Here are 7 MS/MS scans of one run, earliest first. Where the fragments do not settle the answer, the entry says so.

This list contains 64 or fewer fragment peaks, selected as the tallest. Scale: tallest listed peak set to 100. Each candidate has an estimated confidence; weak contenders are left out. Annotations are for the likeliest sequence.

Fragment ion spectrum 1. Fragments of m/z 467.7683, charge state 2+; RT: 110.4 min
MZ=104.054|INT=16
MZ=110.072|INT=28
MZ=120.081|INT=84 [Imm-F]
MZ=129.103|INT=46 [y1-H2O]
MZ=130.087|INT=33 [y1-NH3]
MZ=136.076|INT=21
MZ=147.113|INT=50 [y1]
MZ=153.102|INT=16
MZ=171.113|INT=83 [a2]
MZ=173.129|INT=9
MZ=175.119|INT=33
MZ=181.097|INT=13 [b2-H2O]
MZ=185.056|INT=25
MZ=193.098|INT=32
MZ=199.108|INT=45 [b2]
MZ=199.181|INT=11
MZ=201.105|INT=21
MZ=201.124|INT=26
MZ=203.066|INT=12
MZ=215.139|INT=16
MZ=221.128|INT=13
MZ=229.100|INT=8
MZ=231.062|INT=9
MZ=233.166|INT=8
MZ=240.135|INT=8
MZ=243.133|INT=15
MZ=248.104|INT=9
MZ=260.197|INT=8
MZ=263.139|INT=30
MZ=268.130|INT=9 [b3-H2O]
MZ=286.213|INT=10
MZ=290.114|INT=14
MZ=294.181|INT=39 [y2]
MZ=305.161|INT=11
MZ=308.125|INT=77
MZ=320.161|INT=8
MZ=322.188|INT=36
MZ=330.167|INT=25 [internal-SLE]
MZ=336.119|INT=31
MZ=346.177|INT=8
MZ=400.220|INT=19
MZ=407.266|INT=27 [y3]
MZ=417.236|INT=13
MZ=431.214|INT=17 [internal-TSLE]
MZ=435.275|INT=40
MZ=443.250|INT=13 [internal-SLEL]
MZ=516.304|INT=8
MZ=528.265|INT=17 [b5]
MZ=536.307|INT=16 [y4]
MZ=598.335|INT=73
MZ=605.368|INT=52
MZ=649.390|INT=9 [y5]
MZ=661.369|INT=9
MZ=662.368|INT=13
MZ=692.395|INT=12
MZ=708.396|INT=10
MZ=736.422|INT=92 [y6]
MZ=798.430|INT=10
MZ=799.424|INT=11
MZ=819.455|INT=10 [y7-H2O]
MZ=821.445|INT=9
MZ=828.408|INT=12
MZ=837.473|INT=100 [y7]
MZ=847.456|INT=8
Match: PTSLELFK
Estimated confidence: fairly confident
Stretches of unproven order: none

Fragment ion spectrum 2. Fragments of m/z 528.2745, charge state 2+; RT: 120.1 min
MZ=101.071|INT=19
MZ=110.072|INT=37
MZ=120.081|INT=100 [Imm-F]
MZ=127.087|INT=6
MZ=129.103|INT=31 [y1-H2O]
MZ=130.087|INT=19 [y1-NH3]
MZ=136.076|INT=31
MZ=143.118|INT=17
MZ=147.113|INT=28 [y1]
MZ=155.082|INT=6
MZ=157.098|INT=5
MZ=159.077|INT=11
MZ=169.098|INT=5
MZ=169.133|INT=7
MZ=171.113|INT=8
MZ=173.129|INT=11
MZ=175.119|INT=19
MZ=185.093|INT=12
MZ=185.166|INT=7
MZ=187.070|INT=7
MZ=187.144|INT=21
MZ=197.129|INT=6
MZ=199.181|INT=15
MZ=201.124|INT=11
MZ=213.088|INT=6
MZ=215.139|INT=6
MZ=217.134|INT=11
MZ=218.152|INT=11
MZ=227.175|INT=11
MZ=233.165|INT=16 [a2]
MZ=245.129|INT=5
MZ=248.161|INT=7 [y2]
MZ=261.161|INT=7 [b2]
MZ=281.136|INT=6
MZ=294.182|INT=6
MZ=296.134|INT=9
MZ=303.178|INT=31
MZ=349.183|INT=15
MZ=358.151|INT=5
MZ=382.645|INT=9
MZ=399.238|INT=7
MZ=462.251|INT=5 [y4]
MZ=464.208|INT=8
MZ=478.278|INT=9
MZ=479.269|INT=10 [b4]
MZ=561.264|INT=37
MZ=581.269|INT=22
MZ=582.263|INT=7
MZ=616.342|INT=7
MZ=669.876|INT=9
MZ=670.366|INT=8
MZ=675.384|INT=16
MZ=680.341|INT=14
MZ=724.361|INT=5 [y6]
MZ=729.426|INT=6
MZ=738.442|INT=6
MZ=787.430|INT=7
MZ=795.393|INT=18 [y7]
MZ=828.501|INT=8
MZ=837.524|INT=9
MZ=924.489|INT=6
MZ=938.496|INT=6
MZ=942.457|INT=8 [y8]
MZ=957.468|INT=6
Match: IFAFDVDTK
Estimated confidence: confident
Peptide ends: one end was not made by the enzyme
Stretches of unproven order: V6-D7

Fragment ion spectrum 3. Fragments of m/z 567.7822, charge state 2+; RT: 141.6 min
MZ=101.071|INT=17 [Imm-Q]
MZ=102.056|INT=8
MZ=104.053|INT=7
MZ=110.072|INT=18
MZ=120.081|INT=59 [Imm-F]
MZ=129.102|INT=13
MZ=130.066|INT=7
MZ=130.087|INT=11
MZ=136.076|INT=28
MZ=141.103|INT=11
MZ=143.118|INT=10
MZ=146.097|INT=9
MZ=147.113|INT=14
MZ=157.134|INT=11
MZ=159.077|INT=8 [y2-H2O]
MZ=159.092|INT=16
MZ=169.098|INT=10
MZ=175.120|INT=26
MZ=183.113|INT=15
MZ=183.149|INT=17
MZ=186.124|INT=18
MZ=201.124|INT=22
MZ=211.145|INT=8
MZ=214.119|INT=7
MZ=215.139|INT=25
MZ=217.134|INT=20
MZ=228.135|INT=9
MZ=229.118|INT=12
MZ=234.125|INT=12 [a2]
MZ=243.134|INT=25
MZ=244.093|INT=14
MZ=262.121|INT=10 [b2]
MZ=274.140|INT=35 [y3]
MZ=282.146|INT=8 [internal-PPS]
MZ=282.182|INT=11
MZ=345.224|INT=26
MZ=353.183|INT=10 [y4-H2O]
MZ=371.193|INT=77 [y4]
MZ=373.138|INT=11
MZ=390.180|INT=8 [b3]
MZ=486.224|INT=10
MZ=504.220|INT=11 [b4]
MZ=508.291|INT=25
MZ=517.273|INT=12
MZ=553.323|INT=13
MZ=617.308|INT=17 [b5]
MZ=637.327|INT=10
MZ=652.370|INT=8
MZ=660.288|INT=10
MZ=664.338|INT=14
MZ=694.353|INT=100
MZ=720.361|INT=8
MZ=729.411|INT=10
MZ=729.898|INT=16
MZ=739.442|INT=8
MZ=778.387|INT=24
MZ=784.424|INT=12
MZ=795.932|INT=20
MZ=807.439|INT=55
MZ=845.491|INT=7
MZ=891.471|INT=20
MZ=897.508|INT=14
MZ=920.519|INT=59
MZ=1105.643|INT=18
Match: NFQNIFPPSA
Estimated confidence: confident
Peptide ends: one end was not made by the enzyme
Stretches of unproven order: N1-F2, P8-A10

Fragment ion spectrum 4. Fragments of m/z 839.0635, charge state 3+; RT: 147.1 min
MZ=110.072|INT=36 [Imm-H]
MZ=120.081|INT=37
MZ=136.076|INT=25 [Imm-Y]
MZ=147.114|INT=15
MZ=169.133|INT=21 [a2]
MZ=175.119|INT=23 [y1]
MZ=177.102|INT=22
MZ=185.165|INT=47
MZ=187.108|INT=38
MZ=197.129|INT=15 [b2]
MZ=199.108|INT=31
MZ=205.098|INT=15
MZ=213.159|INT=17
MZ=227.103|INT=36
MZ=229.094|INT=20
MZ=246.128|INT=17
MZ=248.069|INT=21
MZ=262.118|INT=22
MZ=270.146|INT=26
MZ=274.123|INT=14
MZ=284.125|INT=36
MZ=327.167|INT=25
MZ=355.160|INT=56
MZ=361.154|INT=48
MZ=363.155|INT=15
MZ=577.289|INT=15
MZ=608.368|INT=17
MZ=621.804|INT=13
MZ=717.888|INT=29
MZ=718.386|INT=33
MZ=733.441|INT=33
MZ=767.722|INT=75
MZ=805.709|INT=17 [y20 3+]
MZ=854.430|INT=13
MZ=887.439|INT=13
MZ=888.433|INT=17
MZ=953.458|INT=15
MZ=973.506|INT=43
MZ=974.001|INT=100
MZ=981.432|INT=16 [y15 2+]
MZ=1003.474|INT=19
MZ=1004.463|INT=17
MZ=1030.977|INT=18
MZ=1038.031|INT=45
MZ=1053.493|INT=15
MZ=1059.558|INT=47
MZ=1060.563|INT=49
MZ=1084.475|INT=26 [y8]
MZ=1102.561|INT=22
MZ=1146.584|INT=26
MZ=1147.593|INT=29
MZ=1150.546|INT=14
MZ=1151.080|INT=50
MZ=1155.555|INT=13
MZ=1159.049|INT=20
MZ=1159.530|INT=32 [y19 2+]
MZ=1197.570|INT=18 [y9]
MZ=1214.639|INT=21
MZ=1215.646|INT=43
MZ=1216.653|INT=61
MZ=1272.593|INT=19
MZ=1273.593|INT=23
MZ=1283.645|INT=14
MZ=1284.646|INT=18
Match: VPSGLVADYHN(deam)YLSQC(cam)EELYR selected as M+1
Estimated confidence: doubtful
Runners-up: VPSGLVADYHNYLSQC(cam)EELYR selected as M+2 (doubtful); GFGFVTYSSVDEVNASMDARPHK selected as M+1 (doubtful)

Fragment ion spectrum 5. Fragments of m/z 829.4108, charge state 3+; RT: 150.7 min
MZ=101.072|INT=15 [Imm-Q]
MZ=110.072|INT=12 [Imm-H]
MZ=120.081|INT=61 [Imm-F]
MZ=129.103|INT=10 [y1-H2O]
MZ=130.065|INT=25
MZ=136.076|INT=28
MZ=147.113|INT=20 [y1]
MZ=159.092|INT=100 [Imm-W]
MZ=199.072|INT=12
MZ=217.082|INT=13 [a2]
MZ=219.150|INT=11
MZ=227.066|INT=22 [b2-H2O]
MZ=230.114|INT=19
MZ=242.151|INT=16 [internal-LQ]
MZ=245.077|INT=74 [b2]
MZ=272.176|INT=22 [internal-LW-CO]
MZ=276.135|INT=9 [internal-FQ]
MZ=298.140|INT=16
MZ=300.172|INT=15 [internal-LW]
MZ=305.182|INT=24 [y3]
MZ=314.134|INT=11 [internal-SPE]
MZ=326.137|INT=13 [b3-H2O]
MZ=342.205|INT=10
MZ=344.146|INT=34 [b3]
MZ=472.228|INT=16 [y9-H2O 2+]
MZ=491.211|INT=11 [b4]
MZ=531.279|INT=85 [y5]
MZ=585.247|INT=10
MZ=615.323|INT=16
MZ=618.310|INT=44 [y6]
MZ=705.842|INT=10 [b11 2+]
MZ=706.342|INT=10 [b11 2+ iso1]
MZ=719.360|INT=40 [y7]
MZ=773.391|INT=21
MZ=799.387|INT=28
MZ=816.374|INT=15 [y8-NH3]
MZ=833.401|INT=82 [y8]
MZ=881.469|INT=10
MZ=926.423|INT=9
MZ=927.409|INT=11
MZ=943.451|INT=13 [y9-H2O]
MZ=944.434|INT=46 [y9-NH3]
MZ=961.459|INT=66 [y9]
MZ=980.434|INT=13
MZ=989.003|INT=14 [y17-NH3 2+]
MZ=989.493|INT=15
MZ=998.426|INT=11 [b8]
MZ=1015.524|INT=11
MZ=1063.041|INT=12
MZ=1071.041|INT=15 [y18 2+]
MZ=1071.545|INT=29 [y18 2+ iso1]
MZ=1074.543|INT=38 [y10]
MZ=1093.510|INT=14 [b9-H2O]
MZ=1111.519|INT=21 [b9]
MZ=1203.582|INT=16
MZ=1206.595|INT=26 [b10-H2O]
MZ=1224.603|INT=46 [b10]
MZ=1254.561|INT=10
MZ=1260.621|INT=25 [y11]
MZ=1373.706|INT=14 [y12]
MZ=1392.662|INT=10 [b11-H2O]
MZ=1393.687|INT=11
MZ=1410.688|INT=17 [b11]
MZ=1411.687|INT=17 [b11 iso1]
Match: EDVFQQNHLLWLQNTSPESAK selected as M+2
Estimated confidence: confident
Stretches of unproven order: E1-D2, Q5-H8, P17-E18, S19-A20

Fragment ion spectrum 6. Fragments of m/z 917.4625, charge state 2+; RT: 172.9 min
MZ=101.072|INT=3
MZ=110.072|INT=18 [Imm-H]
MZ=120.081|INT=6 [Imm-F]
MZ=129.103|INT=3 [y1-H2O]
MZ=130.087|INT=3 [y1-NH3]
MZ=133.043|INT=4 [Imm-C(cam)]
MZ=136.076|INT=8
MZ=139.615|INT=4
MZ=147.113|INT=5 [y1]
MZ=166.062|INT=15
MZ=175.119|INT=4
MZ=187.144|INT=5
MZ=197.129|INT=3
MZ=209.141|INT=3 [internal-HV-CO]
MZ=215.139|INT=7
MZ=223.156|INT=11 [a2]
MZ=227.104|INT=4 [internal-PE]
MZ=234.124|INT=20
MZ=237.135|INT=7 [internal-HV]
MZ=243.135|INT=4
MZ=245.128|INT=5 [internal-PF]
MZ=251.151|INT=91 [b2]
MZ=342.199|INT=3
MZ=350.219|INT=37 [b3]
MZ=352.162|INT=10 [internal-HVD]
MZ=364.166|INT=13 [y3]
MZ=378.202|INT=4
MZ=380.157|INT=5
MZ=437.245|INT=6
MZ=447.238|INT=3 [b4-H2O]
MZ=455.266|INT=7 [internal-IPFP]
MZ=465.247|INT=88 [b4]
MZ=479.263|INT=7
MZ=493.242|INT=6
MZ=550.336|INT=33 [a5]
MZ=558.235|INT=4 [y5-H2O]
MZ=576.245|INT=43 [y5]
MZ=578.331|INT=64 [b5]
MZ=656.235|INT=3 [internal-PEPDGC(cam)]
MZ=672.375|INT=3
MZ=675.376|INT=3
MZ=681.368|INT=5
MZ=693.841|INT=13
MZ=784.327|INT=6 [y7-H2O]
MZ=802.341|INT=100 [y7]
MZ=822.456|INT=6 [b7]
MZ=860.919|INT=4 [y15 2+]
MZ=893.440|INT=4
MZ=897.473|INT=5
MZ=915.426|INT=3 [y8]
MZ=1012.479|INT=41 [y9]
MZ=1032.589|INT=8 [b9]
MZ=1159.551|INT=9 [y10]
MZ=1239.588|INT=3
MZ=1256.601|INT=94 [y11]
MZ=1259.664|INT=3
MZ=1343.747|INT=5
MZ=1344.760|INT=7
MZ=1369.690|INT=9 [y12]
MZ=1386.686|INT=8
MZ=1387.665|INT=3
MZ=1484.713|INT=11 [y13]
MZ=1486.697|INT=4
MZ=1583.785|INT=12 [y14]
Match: LHVDIPFPIPEPDGC(cam)K
Estimated confidence: confident
Peptide ends: one end was not made by the enzyme
Stretches of unproven order: P10-E11, P12-D13, G14-C15

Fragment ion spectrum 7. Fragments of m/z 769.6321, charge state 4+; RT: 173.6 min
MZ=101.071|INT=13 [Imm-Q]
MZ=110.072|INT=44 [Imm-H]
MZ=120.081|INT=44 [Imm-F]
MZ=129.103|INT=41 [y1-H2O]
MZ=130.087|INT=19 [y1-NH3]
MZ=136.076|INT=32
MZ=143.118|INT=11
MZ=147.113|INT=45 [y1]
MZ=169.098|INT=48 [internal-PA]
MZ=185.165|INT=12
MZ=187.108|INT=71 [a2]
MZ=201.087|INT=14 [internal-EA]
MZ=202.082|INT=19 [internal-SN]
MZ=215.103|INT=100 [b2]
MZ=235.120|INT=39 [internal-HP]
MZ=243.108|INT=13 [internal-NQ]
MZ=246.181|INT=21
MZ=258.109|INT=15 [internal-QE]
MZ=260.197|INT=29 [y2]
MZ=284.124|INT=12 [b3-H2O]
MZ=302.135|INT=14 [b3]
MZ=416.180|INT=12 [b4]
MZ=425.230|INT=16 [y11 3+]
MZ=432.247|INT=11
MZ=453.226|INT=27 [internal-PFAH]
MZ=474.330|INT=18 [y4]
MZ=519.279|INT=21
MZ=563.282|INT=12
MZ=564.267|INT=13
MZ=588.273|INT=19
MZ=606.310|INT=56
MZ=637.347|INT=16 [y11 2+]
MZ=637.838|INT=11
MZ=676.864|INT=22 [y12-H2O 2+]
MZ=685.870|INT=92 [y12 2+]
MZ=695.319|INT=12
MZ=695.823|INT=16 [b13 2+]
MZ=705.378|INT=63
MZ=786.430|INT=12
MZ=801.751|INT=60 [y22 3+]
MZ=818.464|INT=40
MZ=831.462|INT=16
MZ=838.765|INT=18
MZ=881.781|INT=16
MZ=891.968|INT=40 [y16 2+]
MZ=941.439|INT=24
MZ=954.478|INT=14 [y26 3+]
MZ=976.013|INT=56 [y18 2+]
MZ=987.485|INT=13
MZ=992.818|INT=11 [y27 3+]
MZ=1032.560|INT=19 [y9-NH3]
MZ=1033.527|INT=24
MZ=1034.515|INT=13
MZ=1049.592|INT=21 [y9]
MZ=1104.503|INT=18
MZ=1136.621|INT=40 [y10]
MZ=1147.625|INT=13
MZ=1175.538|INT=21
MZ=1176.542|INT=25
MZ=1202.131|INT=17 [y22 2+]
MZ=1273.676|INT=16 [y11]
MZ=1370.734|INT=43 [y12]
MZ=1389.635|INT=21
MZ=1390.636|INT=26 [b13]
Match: VDSNQEPFAHPAPDSIPHSFEEAVTLLK
Estimated confidence: confident
Stretches of unproven order: Q5-E6, P7-H10, P11-A12, D14-I16, F20-V24, T25-L26

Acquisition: Sample conditions: organism: Gallus gallus; fraction: high-pH fraction 7. For digestion, trypsin was used. Acquisition details: instrument Q Exactive, fragmentation HCD.